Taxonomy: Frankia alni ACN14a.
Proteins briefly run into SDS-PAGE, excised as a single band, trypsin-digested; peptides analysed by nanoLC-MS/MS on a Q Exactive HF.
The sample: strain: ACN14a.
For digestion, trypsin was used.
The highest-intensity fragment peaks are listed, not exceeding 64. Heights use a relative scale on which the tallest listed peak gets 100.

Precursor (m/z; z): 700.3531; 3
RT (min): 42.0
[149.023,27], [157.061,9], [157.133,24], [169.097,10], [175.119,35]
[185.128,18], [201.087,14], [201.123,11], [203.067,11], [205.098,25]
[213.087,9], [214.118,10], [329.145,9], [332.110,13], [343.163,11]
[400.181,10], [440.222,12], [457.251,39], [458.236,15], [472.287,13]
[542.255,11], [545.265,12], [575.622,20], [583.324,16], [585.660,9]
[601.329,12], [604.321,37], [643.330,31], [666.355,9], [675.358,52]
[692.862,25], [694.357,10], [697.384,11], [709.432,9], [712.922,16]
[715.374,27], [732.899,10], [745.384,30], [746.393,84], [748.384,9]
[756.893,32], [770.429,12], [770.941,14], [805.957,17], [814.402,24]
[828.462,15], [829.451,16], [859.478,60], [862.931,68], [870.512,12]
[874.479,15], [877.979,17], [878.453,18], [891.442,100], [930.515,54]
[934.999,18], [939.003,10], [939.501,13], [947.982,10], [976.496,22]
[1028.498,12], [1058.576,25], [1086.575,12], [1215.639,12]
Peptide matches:
  FGLGPDQVTRPADSLSPGER: 0.99
Formula: C90H143N27O31
Bonds covered: 12 of 19
Source protein: ABC transporter ATP-binding protein (FRAAL4220, Q0RI10)
Protein positions: 453-472
Species: Frankia alni
Measured neutral mass: 2098.037 Da
Stretches of unproven order: P5-D6, T9-R10, P11-D13, S14-L15, P17-E19
Fragment matches:
[149.023,27] ?, [157.061,9] ?, [157.133,24] ?, [169.097,10] ?, [175.119,35] y1
[185.128,18] ?, [201.087,14] ?, [201.123,11] ?, [203.067,11] ?, [205.098,25] b2
[213.087,9] ?, [214.118,10] ?, [329.145,9] ?, [332.110,13] ?, [343.163,11] ?
[400.181,10] ?, [440.222,12] y4-H2O, [457.251,39] ?, [458.236,15] y4, [472.287,13] ?
[542.255,11] ?, [545.265,12] y5, [575.622,20] ?, [583.324,16] ?, [585.660,9] ?
[601.329,12] ?, [604.321,37] ?, [643.330,31] y12++, [666.355,9] ?, [675.358,52] ?
[692.862,25] y13++, [694.357,10] precursor-H2O+++, [697.384,11] ?, [709.432,9] ?, [712.922,16] ?
[715.374,27] ?, [732.899,10] ?, [745.384,30] y7, [746.393,84] ?, [748.384,9] y14-NH3++
[756.893,32] y14++, [770.429,12] ?, [770.941,14] ?, [805.957,17] ?, [814.402,24] b8
[828.462,15] ?, [829.451,16] ?, [859.478,60] ?, [862.931,68] y16++, [870.512,12] ?
[874.479,15] ?, [877.979,17] ?, [878.453,18] ?, [891.442,100] y17++, [930.515,54] ?
[934.999,18] ?, [939.003,10] ?, [939.501,13] ?, [947.982,10] y18++, [976.496,22] y19++
[1028.498,12] y10, [1058.576,25] ?, [1086.575,12] ?, [1215.639,12] ?
Probably co-isolated: AAAEQALAAFPNAR (2+, m/z 700.87): b3 214.118, b4 343.163, y4 457.251, b6 542.255, y5 604.321, y6 675.358, y7 746.393, y8 859.478, y9 930.515, y10 1058.576